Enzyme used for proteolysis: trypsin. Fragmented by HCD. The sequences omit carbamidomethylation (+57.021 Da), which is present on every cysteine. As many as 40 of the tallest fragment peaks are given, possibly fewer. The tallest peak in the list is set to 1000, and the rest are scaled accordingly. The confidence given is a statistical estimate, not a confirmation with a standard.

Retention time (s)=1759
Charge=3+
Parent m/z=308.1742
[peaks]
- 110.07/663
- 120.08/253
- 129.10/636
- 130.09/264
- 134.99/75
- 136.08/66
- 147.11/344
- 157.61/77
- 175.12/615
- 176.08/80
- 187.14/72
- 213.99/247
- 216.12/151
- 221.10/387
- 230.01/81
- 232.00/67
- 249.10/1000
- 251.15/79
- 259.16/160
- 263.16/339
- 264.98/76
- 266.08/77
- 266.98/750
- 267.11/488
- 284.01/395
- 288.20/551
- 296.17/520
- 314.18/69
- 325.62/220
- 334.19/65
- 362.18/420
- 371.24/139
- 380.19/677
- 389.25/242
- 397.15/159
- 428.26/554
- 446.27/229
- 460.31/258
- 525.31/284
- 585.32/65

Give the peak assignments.
110.07 [imm(H)]; 175.12 [y1]; 249.10 [b2-H2O]; 251.15 [HI internal]; 263.16 [y5-H2O++]; 267.11 [b2]; 288.20 [y2]; 362.18 [b3-H2O]; 371.24 [y3-H2O]; 380.19 [b3]; 389.25 [y3]; 428.26 [y4-H2O]; 446.27 [y4]; 525.31 [y5-H2O]

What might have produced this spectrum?
EHIPGTLR, 99%

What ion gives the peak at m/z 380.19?
m/z 380.19 is due to b3, that is, the first 3 residues (EHI), charge 1+.

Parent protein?
Pyruvate dehydrogenase protein X component, mitochondrial (PDHX, O00330), residues 174 to 181.

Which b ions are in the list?
b2 and b3.

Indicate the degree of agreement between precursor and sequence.
m/z (calc) = 308.1750; error = -2.6 ppm.